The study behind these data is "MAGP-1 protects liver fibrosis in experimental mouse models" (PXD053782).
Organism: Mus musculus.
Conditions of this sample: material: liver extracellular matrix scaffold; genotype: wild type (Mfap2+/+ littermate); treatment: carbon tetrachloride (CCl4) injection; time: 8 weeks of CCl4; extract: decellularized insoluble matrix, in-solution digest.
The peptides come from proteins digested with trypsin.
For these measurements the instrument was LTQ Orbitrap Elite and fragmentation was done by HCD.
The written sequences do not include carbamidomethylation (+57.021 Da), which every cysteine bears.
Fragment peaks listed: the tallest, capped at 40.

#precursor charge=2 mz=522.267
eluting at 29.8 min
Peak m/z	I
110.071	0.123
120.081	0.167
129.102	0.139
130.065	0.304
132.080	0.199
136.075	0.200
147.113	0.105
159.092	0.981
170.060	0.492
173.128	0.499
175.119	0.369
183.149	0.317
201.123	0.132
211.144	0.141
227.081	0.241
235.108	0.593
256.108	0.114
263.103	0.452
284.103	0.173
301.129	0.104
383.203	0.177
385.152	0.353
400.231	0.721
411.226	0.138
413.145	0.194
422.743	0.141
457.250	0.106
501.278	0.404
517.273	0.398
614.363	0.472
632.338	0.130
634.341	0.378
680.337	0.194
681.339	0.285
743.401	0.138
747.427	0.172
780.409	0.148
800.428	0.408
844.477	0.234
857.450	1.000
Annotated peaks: 857.450 = y9, 159.092 = immonium W, 400.231 = y4, 614.363 = y6, 800.428 = y8, 501.278 = y5, 175.119 = y1, 383.203 = y4-17, 743.401 = y7, 301.129 = b3
Best candidate: WGGELTPAGR (confidence 99%)
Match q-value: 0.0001 | Protein: Inositol hexakisphosphate and diphosphoinositol-pentakisphosphate kinase 2 (Ppip5k2, Q6ZQB6) | Location: 517-526 | Protein's organism: Mus musculus